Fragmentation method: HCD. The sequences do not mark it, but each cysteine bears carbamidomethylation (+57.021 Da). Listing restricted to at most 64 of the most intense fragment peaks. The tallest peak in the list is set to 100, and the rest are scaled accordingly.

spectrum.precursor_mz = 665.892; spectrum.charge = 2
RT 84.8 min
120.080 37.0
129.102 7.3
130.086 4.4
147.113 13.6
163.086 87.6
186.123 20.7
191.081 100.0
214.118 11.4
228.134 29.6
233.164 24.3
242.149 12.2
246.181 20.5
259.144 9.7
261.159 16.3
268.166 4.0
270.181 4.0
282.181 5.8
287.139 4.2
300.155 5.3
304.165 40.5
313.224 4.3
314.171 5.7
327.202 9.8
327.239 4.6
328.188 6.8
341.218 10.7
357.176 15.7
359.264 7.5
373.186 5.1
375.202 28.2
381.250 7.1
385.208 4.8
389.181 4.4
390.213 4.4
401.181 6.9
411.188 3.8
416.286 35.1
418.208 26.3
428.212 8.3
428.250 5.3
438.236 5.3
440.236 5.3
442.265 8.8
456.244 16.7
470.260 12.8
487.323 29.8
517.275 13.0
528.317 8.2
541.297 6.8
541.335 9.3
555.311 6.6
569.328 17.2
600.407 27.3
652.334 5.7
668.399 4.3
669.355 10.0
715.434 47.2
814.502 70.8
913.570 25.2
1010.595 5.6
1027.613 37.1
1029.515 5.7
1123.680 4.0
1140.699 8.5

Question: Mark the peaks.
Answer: 147.113 [y1 +K] | 246.181 [y2 +V] | 359.264 [y3 +L] | 416.286 [y4 +G] | 487.323 [y5 +A] | 600.407 [y6 +I] | 715.434 [y7 +D] | 814.502 [y8 +V] | 913.570 [y9 +V] | 1027.613 [y10 +N] | 1140.699 [y11 +L] | 191.081 [b1 +(carb)-F] | 304.165 [b2 +L] | 418.208 [b3 +N] | 517.275 [b4 +V] | 129.102 [y1-H2O] | 130.086 [y1-NH3] | 1010.595 [y10-NH3] | 1123.680 [y11-NH3] | 401.181 [b3-NH3] | 163.086 [a1] | 390.213 [a3] | 186.123 [int. NV-CO] | 214.118 [int. NV] | 228.134 [int. LN] | 242.149 [int. IAG] | 270.181 [int. GLV] | 300.155 [int. DIA] | 314.171 [int. VVD] | 327.202 [int. LNV] | 328.188 [int. VDI] | 341.218 [int. AGLV] | 357.176 [int. DIAG] | 428.212 [int. NVVD] | 120.080 [imm. F]

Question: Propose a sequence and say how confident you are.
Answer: (carb)-FLNVVDIAGLVK
How sure: 0.99

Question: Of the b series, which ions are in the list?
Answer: b1, b2, b3 and b4.

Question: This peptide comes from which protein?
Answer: Obg-like ATPase 1 (OLA1, Q9NTK5), residues 87 to 98.